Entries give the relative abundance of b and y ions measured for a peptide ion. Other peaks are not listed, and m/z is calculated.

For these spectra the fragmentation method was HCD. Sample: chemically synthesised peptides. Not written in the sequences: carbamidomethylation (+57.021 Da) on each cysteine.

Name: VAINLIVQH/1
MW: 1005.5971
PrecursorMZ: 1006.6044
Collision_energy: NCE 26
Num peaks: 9
156.077 54 y1
284.135 17 y2
383.204 100 y3
398.240 23 b4
496.288 26 y4
511.324 96 b5
624.408 96 b6
723.476 47 b7
851.535 51 b8

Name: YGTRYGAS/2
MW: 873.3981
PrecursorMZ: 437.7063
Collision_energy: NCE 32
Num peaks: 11
106.050 17 y1
177.087 3 y2
221.092 9 b2
397.172 1 y4
478.241 7 b4
553.273 5 y5
641.304 1 b5
654.321 30 y6
698.326 11 b6
711.342 100 y7
769.363 10 b7

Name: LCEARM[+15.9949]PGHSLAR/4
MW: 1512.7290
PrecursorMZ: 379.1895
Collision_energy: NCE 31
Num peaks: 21
175.119 35 y1
195.115 1 y5+++
223.640 1 y4++
246.156 16 y2
274.122 5 b2
292.169 30 y5++
315.655 2 b5++
320.680 2 y6++
359.240 27 y3
369.206 10 y7++
371.198 10 y10+++
414.212 15 y11+++
442.724 2 y8++
446.272 100 y4
447.213 4 b12+++
467.556 49 y12+++
520.775 5 y9++
556.293 13 y10++
583.331 28 y5
620.814 5 y11++
640.353 10 y6

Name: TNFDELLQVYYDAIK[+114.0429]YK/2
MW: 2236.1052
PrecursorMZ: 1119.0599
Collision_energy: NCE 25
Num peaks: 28
147.113 2 y1
216.098 11 b2
310.176 16 y2
363.166 5 b3
478.193 8 b4
552.314 25 y3
607.236 18 b5
665.398 8 y4
720.320 28 b6
736.435 10 y5
815.946 2 y12++
833.404 29 b7
851.462 20 y6
937.980 4 y14++
961.463 22 b8
1011.515 9 y15++
1014.525 32 y7
1060.531 37 b9
1068.536 3 y16++
1177.589 100 y8
1223.594 8 b10
1276.657 57 y9
1386.658 7 b11
1404.716 66 y10
1517.800 40 y11
1572.722 3 b13
1630.884 11 y12
1759.927 3 y13

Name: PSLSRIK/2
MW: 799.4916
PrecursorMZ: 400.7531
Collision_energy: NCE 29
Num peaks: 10
147.113 10 y1
185.092 16 b2
260.197 3 y2
271.158 2 b5++
352.227 2 y6++
416.298 2 y3
503.330 19 y4
541.309 3 b5
616.414 40 y5
703.446 100 y6

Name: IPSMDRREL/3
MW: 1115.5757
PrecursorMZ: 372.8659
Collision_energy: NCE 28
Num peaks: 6
287.177 8 y4++
410.211 2 y6++
453.727 25 y7++
493.248 5 b8++
502.253 100 y8++
573.347 2 y4

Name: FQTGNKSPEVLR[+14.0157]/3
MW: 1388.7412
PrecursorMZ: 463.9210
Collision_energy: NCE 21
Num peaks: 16
276.134 22 b2
302.219 1 y2
314.195 13 y5++
357.711 4 y6++
377.182 2 b3
382.190 2 b7++
401.287 2 y3
478.780 1 y8++
507.291 11 y9++
530.330 2 y4
557.814 100 y10++
621.844 8 y11++
627.382 13 y5
676.341 2 b6
714.414 4 y6
763.373 3 b7

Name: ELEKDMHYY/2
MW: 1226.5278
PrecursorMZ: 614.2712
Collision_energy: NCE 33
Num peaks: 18
182.081 38 y1
243.134 42 b2
345.145 100 y2
372.177 6 b3
428.687 18 y6++
442.203 54 b7++
482.203 51 y3
493.208 11 y7++
500.271 4 b4
523.734 50 b8++
549.750 23 y8++
615.298 32 b5
746.339 26 b6
856.366 58 y6
883.398 79 b7
985.408 51 y7
1046.461 3 b8
1098.492 2 y8

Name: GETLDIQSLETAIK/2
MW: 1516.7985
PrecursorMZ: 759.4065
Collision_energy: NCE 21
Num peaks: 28
147.113 22 y1
187.071 12 b2
260.197 12 y2
288.119 41 b3
331.234 9 y3
401.203 19 b4
432.282 21 y4
501.795 2 y9++
516.230 31 b5
561.324 37 y5
615.851 18 y11++
629.314 49 b6
666.374 52 y12++
674.408 25 y6
730.896 1 y13++
757.373 20 b7
761.440 76 y7
844.405 13 b8
889.499 95 y8
957.489 15 b9
1002.583 47 y9
1086.531 9 b10
1117.610 100 y10
1187.579 4 b11
1230.694 20 y11
1258.616 6 b12
1331.742 8 y12
1371.700 14 b13

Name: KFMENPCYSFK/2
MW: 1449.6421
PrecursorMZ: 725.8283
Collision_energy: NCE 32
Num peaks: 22
147.113 26 y1
276.171 21 b2
294.181 25 y2
374.178 4 b6++
381.213 29 y3
407.211 9 b3
458.205 1 y7++
536.254 9 b4
544.277 22 y4
588.247 3 y9++
650.297 13 b5
704.307 13 y5
747.349 3 b6
801.360 100 y6
907.380 9 b7
915.403 38 y7
1044.446 35 y8
1070.443 8 b8
1157.475 14 b9
1175.486 77 y9
1304.544 6 b10
1322.554 51 y10

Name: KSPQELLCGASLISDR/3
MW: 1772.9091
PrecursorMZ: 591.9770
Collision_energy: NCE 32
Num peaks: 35
157.097 1 b3++
175.119 29 y1
216.134 4 b2
221.126 4 b4++
245.635 2 y4++
285.648 3 b5++
290.146 6 y2
302.177 1 y5++
313.187 2 b3
342.190 5 b6++
377.178 48 y3
398.732 4 b7++
441.246 4 b4
478.747 2 b8++
489.737 7 y9++
490.262 100 y4
507.258 4 b9++
542.776 4 b10++
546.279 3 y10++
570.288 26 b5
586.292 6 b11++
603.346 38 y5
683.372 42 b6
690.378 81 y6
731.372 8 y13++
761.415 19 y7
796.456 36 b7
818.437 62 y8
956.487 8 b8
978.467 37 y9
1013.508 11 b9
1084.546 6 b10
1091.551 5 y10
1171.578 6 b11
1284.662 3 b12

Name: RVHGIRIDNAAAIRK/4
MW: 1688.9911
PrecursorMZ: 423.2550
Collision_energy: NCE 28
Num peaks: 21
147.113 2 y1
197.121 3 b3++
208.653 1 y3++
244.171 9 y4++
256.177 1 b2
279.690 8 y5++
303.214 4 y2
315.208 2 y6++
316.523 9 b8+++
354.537 19 b9+++
378.216 10 b10+++
416.298 18 y3
474.280 18 b8++
487.335 59 y4
515.302 2 b14+++
531.302 100 b9++
558.372 22 y5
566.820 64 b10++
602.339 13 b11++
637.857 3 b12++
649.389 3 y12++

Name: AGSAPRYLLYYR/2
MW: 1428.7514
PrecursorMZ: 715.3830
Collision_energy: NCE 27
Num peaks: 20
129.066 4 b2
175.119 100 y1
216.098 19 b3
287.135 9 b4
338.182 15 y2
465.264 4 b9++
501.246 13 y3
540.289 14 b6
572.319 28 y8++
607.838 10 y9++
614.330 15 y4
651.354 8 y10++
679.864 6 y11++
703.352 4 b7
727.414 14 y5
816.436 15 b8
890.477 18 y6
929.520 51 b9
1092.584 55 b10
1255.647 54 b11

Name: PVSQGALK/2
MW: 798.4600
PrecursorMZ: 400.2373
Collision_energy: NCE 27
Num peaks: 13
147.113 16 y1
197.128 21 b2
260.197 7 y2
284.160 3 b3
331.234 2 y3
388.255 7 y4
412.219 4 b4
469.241 3 b5
516.314 5 y5
540.278 4 b6
603.346 100 y6
653.362 2 b7
702.414 42 y7